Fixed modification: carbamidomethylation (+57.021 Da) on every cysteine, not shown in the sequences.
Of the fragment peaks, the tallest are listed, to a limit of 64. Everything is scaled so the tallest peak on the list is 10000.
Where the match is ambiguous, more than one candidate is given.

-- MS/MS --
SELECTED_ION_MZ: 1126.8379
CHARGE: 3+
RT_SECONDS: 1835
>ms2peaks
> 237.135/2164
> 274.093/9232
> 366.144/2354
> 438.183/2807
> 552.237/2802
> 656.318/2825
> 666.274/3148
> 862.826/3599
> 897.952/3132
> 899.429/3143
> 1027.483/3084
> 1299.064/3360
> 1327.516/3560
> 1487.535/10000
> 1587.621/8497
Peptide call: LADNQNKDQVTTLDVHVCDCEGTVNNCMK (0.90)
Theoretical neutral mass: 3377.4745 Da; Mass error: +5.2 ppm; Share of listed intensity explained: 58%; Bond coverage: 7 of 28; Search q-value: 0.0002; Protein: Cadherin-1 (Cdh1, P09803); Protein positions: 671-699
Fragment assignments: 1487.535 y(12), 1327.516 y(11), 1299.064 b(23)-NH3 2+, 666.274 y(5), 899.429 b(8), 1027.483 b(9), 656.318 b(12)-NH3 2+, 438.183 y(3), 552.237 y(4), 237.135 int(VH)

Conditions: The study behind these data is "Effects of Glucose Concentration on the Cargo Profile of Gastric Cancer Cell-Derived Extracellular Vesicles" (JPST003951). The sample was taken from Mus musculus. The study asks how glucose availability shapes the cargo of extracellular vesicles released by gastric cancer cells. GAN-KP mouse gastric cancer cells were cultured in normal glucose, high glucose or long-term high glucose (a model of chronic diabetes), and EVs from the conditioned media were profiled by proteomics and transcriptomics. Sample details: strain: GAN-KP gastric cancer cells; material: extracellular vesicles from conditioned medium. Digest: trypsin. MS used: Q Exactive.